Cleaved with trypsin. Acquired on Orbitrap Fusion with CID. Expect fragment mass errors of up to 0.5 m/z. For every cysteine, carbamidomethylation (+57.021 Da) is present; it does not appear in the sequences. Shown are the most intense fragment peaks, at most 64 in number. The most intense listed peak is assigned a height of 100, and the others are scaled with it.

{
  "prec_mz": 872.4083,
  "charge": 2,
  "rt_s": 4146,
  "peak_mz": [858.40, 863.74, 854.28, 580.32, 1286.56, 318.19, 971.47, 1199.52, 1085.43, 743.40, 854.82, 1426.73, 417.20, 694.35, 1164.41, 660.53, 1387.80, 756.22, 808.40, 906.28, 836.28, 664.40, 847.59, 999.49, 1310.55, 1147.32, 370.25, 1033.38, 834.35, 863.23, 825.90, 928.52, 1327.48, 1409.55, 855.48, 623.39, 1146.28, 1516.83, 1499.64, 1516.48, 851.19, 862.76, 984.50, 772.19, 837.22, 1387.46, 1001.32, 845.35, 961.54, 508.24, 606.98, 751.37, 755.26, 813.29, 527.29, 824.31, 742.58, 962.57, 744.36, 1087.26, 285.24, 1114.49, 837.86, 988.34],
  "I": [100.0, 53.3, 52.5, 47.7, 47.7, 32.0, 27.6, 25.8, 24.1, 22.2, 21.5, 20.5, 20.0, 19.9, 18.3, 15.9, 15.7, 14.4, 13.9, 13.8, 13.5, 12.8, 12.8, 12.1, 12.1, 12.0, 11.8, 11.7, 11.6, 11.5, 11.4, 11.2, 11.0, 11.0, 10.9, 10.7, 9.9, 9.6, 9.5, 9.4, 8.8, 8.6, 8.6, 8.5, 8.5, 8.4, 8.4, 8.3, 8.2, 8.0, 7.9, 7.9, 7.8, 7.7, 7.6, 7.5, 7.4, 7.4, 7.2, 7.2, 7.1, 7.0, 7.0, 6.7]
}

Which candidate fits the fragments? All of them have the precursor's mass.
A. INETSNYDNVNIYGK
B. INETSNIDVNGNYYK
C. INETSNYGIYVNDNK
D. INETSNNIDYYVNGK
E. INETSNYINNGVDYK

D, which is INETSNNIDYYVNGK. In terms of matched b and y ions, the counts are 6 for A, 7 for B, 6 for C, 16 for D and 6 for E.

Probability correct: 0.99
Marked peaks:
318.19: y3
417.20: y4
527.29: b5-H2O
580.32: y5
694.35: y12(2+)
743.40: y6
744.36: y6 iso1
755.26: b7-H2O
756.22: b7-NH3
858.40: y7
863.74: parent-H2O(2+)
971.47: y8
984.50: b9-NH3
1001.32: b9
1085.43: y9
1164.41: b10
1199.52: y10
1286.56: y11
1310.55: b11-NH3
1327.48: b11
1409.55: b12-NH3
1426.73: b12
1499.64: y13-NH3
1516.83: y13